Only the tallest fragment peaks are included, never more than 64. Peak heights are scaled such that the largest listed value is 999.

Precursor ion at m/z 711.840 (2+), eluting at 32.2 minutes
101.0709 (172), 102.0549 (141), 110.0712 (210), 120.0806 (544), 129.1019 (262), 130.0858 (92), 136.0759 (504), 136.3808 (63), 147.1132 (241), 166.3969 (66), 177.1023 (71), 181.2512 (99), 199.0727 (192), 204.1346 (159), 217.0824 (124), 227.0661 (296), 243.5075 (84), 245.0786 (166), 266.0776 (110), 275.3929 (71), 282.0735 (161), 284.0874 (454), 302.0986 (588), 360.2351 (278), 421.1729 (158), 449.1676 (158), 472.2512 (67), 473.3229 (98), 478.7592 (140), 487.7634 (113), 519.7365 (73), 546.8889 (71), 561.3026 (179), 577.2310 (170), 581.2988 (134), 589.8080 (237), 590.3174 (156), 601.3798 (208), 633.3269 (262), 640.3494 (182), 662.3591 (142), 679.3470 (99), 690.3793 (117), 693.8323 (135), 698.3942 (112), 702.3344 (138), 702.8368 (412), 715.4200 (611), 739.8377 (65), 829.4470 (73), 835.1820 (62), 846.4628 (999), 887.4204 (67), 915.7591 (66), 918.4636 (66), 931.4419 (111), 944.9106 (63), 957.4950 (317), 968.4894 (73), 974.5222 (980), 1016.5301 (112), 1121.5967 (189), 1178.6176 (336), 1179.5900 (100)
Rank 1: (ac)-DSGFQMNQLRGK, probability 99%
Share of listed intensity explained: 70%
Stretches of unproven order: none
Identified fragments: 101.0709 = immonium Q | 120.0806 = immonium F | 129.1019 = y1-H2O | 130.0858 = y1-NH3 | 147.1132 = y1 | 204.1346 = y2 | 217.0824 = a2 | 227.0661 = b2-H2O | 245.0786 = b2 | 284.0874 = b3-H2O | 302.0986 = b3 | 360.2351 = y3 | 421.1729 = a4 | 449.1676 = b4 | 473.3229 = y4 | 487.7634 = y8(2+) | 561.3026 = y9(2+) | 577.2310 = b5 | 581.2988 = y10-NH3(2+) | 589.8080 = y10(2+) | 601.3798 = y5 | 633.3269 = y11(2+) | 698.3942 = y6-NH3 | 702.8368 = precursor-H2O(2+) | 715.4200 = y6 | 829.4470 = y7-NH3 | 846.4628 = y7 | 957.4950 = y8-NH3 | 974.5222 = y8 | 1121.5967 = y9 | 1178.6176 = y10

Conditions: Organism(s): Homo sapiens. Digestion was done with trypsin. Acquired with HCD fragmentation.